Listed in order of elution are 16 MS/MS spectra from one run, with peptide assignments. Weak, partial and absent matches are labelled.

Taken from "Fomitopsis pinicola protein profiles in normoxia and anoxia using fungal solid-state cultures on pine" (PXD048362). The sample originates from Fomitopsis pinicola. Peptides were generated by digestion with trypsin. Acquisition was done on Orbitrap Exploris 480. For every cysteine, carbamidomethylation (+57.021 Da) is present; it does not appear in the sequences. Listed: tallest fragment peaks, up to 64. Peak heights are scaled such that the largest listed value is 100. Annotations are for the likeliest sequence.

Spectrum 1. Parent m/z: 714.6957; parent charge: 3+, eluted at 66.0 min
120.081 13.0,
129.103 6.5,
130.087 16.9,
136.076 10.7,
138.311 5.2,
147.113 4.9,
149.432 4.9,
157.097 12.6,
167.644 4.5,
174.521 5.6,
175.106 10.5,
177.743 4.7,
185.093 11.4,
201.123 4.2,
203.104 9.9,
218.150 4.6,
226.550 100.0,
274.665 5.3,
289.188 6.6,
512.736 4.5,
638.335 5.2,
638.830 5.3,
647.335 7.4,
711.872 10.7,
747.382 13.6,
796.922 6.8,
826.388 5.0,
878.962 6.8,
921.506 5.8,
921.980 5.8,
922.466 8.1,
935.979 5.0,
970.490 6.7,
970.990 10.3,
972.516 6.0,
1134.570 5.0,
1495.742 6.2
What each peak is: [(147.113, "y1+"), (218.150, "y2+"), (289.188, "y3+"), (638.335, "y12++"), (711.872, "y13++"), (747.382, "y14++"), (796.922, "y15++"), (921.980, "y17++"), (970.490, "y18++"), (647.335, "y18+++"), (203.104, "b2+"), (129.103, "y1-H2O+"), (130.087, "y1-NH3+"), (201.123, "y2-NH3+"), (185.093, "b2-H2O+"), (175.106, "a2+"), (120.081, "imm F"), (136.076, "imm Y"), (970.990, "y18++ isotope")]
Suggested sequence: TTPSYVAFSSEERLIGDAAK
Confidence: probable, 90%
Other possibilities: n/a

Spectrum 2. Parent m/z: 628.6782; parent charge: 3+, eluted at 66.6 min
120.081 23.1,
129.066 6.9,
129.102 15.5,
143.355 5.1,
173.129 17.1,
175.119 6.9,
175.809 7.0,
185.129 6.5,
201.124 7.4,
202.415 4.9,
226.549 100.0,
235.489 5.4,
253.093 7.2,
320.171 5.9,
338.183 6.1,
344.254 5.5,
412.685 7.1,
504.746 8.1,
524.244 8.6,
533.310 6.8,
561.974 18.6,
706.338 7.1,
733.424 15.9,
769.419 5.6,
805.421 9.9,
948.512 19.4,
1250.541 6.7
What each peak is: [(175.119, "y1+"), (533.310, "y4+"), (733.424, "y6+"), (948.512, "y8+"), (561.974, "y15+++"), (201.124, "b2+"), (338.183, "b3+"), (524.244, "b5+"), (320.171, "b3-H2O+"), (805.421, "b8-H2O+"), (173.129, "a2+")]
Suggested sequence: SLHDALSVLSQTVKETR
Confidence: probable, 90%
Other possibilities: n/a

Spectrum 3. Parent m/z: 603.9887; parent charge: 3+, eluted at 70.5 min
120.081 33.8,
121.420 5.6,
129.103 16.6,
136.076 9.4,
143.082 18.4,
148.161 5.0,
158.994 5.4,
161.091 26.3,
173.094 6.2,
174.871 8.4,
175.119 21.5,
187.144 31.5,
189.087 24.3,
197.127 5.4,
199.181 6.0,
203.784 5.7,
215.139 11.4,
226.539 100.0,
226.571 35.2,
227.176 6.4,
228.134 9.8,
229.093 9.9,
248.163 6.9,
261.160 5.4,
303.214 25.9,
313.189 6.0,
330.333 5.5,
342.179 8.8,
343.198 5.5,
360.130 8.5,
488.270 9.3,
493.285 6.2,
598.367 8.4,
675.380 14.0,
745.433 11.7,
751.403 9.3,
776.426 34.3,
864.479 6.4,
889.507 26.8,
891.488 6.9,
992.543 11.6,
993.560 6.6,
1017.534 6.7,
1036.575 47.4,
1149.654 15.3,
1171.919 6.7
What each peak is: [(175.119, "y1+"), (303.214, "y2+"), (675.380, "y6+"), (776.426, "y7+"), (889.507, "y8+"), (1036.575, "y9+"), (1149.654, "y10+"), (189.087, "b2+"), (161.091, "a2+"), (229.093, "internal-GGN"), (342.179, "internal-GGNL"), (343.198, "internal-VDK"), (360.130, "internal-MGGN"), (120.081, "imm F")]
Suggested sequence: STMGGNLLFLTGTVDKR
Confidence: confident, 99%
Other possibilities: n/a

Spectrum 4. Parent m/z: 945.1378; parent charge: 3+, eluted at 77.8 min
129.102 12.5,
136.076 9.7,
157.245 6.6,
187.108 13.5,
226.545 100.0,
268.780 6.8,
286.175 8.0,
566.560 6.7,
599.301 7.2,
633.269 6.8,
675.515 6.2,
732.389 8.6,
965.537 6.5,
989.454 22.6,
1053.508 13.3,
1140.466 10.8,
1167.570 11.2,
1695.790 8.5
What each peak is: [(732.389, "y6+"), (989.454, "y16++"), (1053.508, "y17++"), (1167.570, "y19++"), (187.108, "b2+"), (286.175, "b3+")]
Suggested sequence: SVVTLEVKPWDDETDMQKLEESVR
Confidence: probable, 90%
Other possibilities: n/a

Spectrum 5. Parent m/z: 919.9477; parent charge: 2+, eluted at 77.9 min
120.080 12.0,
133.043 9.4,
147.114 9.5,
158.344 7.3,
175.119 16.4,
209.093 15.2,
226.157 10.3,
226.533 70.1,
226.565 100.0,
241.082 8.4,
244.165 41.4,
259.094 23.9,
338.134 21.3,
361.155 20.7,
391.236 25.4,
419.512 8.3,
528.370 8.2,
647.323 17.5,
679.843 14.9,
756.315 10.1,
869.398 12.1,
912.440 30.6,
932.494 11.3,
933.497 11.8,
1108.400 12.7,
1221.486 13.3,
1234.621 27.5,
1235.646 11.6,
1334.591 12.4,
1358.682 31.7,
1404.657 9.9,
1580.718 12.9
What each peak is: [(175.119, "y1+"), (647.323, "y6+"), (932.494, "y9+"), (1234.621, "y12+"), (361.155, "b3+"), (133.043, "imm C(cam)"), (933.497, "y9+ isotope")]
Suggested sequence: SLCMLSNTTAIGAAWSR
Confidence: probable, 90%
Other possibilities: n/a

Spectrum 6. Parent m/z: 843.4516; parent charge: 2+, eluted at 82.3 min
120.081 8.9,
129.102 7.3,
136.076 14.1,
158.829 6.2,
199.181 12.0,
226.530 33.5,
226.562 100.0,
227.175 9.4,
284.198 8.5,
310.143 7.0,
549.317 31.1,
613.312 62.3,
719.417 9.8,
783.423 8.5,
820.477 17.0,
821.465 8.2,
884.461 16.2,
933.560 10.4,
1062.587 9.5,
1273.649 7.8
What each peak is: [(613.312, "y5+"), (783.423, "y7+"), (884.461, "y8+"), (1273.649, "y11+"), (227.175, "b2+"), (284.198, "b3+"), (549.317, "y5-CH4SO+"), (719.417, "y7-CH4SO+"), (1062.587, "y10-CH4SO+"), (199.181, "a2+"), (120.081, "imm F")]
Suggested sequence: LLGEFELTGIPPM[Oxidation]PR
Confidence: probable, 90%
Other possibilities: n/a

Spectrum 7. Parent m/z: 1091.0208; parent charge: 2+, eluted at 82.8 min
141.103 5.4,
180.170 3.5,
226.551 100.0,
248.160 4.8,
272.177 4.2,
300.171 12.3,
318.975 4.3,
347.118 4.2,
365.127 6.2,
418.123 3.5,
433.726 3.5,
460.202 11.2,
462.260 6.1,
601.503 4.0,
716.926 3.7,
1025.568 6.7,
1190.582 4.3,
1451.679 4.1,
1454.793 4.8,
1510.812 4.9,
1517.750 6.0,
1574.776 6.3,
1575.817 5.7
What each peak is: [(248.160, "y2+"), (462.260, "y4+"), (1517.750, "y14+"), (1574.776, "y15+"), (300.171, "b2+"), (460.202, "b3+"), (1025.568, "y10-CH4SO+"), (272.177, "a2+"), (365.127, "internal-CFG")]
Suggested sequence: IWCFGPETTGPNM[Oxidation]LVDVTK
Confidence: probable, 90%
Other possibilities: n/a

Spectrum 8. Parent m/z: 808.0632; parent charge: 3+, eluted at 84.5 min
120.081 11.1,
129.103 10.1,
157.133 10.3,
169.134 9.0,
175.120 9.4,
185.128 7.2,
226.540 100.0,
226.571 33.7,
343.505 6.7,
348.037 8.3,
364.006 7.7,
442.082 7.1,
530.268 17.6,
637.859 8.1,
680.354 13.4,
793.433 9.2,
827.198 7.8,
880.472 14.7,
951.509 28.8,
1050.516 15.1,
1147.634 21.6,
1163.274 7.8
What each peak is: [(175.120, "y1+"), (680.354, "y5+"), (793.433, "y6+"), (880.472, "y7+"), (951.509, "y8+"), (1147.634, "y10+"), (120.081, "imm F")]
Suggested sequence: EWQKGNETSTNPVASIFAWTR
Confidence: probable, 90%
Other possibilities: n/a

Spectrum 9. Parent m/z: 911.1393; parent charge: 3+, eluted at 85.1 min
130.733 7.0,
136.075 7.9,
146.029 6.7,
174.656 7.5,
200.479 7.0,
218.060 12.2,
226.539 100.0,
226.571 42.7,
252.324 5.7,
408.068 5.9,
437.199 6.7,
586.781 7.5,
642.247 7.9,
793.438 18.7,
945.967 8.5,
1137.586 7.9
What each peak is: [(793.438, "y7+"), (1137.586, "y10+"), (945.967, "y17++"), (218.060, "b2+")]
Suggested sequence: GCIQLGLVPDINNTVNMVPVDHVAR
Confidence: possible, 60%
Other possibilities: another sequence or form - possible, 40%

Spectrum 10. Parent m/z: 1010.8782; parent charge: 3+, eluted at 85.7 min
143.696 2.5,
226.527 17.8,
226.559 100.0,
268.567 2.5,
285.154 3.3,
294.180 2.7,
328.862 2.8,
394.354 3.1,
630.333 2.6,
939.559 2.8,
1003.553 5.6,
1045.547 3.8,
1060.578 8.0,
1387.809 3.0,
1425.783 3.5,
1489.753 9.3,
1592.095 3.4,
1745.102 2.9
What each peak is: [(1003.553, "y9+"), (1060.578, "y10+"), (1489.753, "y15+")]
Suggested sequence: GYTGKPINTIVNIGIGGSDLGPVM[Oxidation]VTEALK
Confidence: possible, 60%
Other possibilities: another sequence or form - possible, 40%

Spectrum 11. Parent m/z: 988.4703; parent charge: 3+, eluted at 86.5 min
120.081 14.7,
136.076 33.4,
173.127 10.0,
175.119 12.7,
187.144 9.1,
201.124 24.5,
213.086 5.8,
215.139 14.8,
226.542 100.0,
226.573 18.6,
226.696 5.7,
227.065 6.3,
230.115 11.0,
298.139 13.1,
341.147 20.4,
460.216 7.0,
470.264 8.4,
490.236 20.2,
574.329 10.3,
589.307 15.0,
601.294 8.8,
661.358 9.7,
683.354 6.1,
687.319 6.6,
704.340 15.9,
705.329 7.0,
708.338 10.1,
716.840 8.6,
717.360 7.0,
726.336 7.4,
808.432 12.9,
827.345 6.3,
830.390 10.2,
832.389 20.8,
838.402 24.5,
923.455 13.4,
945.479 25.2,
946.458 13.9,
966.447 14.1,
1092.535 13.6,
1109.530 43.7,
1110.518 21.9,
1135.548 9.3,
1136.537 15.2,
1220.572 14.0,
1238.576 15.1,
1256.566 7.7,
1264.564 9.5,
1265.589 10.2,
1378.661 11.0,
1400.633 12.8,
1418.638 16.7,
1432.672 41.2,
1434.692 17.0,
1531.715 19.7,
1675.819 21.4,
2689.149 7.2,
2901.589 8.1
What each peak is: [(175.119, "y1+"), (490.236, "y4+"), (589.307, "y5+"), (704.340, "y6+"), (832.389, "y7+"), (945.479, "y8+"), (1092.535, "y9+"), (1432.672, "y12+"), (716.840, "y12++"), (1418.638, "b14+"), (1531.715, "b15+"), (687.319, "y6-NH3+"), (708.338, "y12-NH3++"), (1135.548, "y20-H2O++"), (1400.633, "b14-H2O+"), (341.147, "internal-PDQ"), (601.294, "internal-PDQFL"), (120.081, "imm F"), (136.076, "imm Y")]
Suggested sequence: AGFDGVEIHSANGYLPDQFLQDVSNNR
Confidence: probable, 90%
Other possibilities: n/a
Further peaks fit a co-eluting peptide: TLSSVTQTTVEVDSLYQGEDFSANITR [z=3] - b2+ 215.139, y5+ 574.329, y6+ 661.358, y7+ 808.432, y8+ 923.455

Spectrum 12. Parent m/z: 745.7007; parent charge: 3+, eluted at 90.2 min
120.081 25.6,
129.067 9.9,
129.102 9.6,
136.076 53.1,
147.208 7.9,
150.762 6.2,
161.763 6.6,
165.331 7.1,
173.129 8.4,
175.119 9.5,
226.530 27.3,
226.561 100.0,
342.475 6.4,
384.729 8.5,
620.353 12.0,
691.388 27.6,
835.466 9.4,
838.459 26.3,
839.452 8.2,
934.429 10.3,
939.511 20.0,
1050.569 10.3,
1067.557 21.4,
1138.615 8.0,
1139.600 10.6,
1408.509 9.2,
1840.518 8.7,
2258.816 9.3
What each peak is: [(175.119, "y1+"), (620.353, "y5+"), (691.388, "y6+"), (838.459, "y7+"), (939.511, "y8+"), (1067.557, "y10+"), (1138.615, "y11+"), (129.067, "b2+"), (934.429, "b11+"), (120.081, "imm F"), (136.076, "imm Y")]
Suggested sequence: AGAGSATLSM[Oxidation]AYAGATFANALFR
Confidence: probable, 90%
Other possibilities: n/a

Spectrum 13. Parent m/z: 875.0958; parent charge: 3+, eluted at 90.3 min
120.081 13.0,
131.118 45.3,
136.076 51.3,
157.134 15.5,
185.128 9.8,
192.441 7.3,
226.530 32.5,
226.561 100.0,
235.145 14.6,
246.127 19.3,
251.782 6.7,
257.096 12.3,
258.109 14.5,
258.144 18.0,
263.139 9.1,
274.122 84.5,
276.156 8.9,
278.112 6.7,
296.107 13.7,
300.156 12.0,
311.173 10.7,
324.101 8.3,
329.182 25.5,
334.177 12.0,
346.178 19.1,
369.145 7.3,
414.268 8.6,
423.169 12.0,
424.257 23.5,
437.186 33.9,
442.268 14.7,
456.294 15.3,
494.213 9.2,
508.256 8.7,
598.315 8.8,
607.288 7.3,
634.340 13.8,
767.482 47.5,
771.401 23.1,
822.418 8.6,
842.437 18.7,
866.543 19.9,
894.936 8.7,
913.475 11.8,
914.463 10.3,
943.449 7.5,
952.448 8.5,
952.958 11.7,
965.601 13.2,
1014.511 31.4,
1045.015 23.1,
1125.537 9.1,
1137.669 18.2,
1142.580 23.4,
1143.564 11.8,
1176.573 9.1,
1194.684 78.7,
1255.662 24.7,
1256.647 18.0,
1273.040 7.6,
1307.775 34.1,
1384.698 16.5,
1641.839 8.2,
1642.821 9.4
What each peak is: [(276.156, "y2+"), (634.340, "y6+"), (771.401, "y7+"), (842.437, "y8+"), (913.475, "y9+"), (1014.511, "y10+"), (1142.580, "y11+"), (1255.662, "y12+"), (1384.698, "y13+"), (894.936, "y16++"), (952.448, "y17++"), (274.122, "b2+"), (437.186, "b3+"), (607.288, "b5+"), (258.144, "y2-H2O+"), (442.268, "y4-H2O+"), (943.449, "y17-H2O++"), (246.127, "a2+"), (300.156, "internal-ALD"), (334.177, "internal-YVA"), (423.169, "internal-CYV"), (120.081, "imm F"), (136.076, "imm Y"), (952.958, "y17++ isotope")]
Suggested sequence: LCYVALDFEQELQTAAHSSALEK
Confidence: confident, 99%
Other possibilities: n/a
Further peaks fit a co-eluting peptide: SVAALIGGDVVPLTPALR [z=2] - b4+ 329.182, y4+ 456.294, y7+ 767.482, y8+ 866.543, y11+ 1137.669, y12+ 1194.684, y13+ 1307.775

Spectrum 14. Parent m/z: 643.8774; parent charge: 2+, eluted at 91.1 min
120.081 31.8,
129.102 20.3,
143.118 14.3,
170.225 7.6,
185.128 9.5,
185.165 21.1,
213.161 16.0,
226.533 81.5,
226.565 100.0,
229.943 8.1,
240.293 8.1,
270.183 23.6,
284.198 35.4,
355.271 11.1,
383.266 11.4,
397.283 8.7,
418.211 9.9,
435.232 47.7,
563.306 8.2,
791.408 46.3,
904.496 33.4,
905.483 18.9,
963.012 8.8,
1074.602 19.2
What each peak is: [(435.232, "y3+"), (791.408, "y7+"), (904.496, "y8+"), (1074.602, "y10+"), (213.161, "b2+"), (270.183, "b3+"), (383.266, "b4+"), (418.211, "y3-NH3+"), (185.165, "a2+"), (355.271, "a4+"), (284.198, "internal-LGI"), (397.283, "internal-LGIL")]
Suggested sequence: VLGILGALDPYR
Confidence: probable, 90%
Other possibilities: n/a

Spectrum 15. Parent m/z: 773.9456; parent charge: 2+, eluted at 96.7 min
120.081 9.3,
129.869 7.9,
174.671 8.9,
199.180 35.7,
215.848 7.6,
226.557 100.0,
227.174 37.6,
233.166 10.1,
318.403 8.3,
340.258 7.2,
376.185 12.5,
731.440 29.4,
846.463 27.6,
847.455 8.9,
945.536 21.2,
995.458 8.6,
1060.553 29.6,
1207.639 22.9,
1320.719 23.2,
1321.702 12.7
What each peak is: [(731.440, "y7+"), (846.463, "y8+"), (945.536, "y9+"), (1060.553, "y10+"), (1207.639, "y11+"), (1320.719, "y12+"), (227.174, "b2+"), (340.258, "b3+"), (199.180, "a2+"), (376.185, "internal-LFD"), (120.081, "imm F")]
Suggested sequence: LILFDVDGTLTLAR
Confidence: probable, 90%
Other possibilities: n/a

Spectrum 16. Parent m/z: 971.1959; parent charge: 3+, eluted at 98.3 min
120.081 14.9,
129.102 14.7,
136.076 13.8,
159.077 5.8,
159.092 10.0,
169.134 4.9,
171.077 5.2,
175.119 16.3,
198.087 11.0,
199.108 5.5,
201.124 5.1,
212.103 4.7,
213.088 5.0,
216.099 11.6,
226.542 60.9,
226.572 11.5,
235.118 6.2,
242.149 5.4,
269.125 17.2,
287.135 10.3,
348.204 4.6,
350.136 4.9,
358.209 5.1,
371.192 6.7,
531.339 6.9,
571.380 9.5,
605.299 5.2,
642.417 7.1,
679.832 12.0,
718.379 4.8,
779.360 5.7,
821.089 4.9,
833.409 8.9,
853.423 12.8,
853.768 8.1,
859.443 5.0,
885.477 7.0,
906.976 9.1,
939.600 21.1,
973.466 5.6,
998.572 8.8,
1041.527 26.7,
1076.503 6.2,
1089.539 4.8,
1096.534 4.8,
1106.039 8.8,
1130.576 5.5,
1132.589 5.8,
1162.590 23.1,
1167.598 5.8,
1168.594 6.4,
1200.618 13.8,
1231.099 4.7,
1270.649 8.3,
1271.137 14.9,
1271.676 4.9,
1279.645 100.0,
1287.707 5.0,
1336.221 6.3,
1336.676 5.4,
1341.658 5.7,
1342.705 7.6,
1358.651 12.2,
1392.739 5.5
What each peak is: [(571.380, "y5+"), (642.417, "y6+"), (939.600, "y9+"), (998.572, "b9+"), (1200.618, "b11+"), (1271.676, "b12+"), (1342.705, "b13+"), (129.102, "y1-H2O+"), (1162.590, "b22-NH3++"), (159.092, "imm W")]
Suggested sequence: RGTIVMNLLSDAAQSQTWPTVAPLITK
Confidence: probable, 90%
Other possibilities: n/a